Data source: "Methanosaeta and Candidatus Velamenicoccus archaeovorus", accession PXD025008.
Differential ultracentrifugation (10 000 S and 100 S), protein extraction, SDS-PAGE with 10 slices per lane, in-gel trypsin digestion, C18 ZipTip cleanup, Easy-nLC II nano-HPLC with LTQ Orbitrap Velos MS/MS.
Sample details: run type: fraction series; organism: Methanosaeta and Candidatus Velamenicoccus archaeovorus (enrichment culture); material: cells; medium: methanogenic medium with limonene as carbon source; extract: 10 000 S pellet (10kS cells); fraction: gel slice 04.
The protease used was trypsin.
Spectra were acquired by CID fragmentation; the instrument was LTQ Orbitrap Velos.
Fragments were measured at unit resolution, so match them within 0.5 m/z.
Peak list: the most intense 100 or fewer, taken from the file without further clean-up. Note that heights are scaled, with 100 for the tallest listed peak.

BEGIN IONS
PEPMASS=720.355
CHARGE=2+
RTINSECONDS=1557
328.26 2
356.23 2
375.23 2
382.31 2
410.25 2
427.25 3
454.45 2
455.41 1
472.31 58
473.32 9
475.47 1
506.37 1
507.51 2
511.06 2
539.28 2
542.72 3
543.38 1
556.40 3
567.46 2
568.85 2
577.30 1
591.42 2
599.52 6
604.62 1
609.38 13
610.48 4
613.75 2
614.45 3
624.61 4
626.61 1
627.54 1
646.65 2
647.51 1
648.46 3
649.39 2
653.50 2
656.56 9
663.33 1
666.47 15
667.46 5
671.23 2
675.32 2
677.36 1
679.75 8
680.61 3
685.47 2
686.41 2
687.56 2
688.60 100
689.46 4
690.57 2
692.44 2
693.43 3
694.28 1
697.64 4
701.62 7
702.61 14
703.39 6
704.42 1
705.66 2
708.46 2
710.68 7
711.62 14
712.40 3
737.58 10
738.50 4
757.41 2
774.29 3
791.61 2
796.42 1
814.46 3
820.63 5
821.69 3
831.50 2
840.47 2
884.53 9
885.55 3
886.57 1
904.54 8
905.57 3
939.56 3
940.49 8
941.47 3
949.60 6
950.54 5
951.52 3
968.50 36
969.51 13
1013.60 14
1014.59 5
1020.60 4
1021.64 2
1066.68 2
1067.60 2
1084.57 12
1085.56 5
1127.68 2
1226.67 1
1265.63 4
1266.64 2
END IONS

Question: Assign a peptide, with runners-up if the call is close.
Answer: GANLAEM[Oxidation]AGHPSLR
Conf.: 0.99

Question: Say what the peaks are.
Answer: 410.25 b5-NH3+; 427.25 b5+; 472.31 y4+; 473.32 y4+ iso1; 556.40 b6+; 599.52 y11++; 609.38 y5+; 610.48 y5+ iso1; 648.46 y6-H2O+; 656.56 y12++; 666.47 y6+; 667.46 y6+ iso1; 686.41 b7-NH3+; 703.39 b7+; 704.42 b7+ iso1; 711.62 p-H2O++; 737.58 y7+; 738.50 y7+ iso1; 774.29 b8+; 814.46 b9-NH3+; 831.50 b9+; 884.53 y8+; 885.55 y8+ iso1; 940.49 a10+; 968.50 b10+; 969.51 b10+ iso1; 1013.60 y9+; 1014.59 y9+ iso1; 1084.57 y10+; 1085.56 y10+ iso1; 1265.63 b13+; 1266.64 b13+ iso1

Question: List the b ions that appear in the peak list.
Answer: b5, b6, b7, b8, b9, b10 and b13.

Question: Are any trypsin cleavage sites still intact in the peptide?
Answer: It has none.

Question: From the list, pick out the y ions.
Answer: y4, y5, y6, y7, y8, y9, y10, y11 and y12.

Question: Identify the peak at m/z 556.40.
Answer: The peak at m/z 556.40 comes from b6+, that is, the first 6 residues (GANLAE), charge 1+.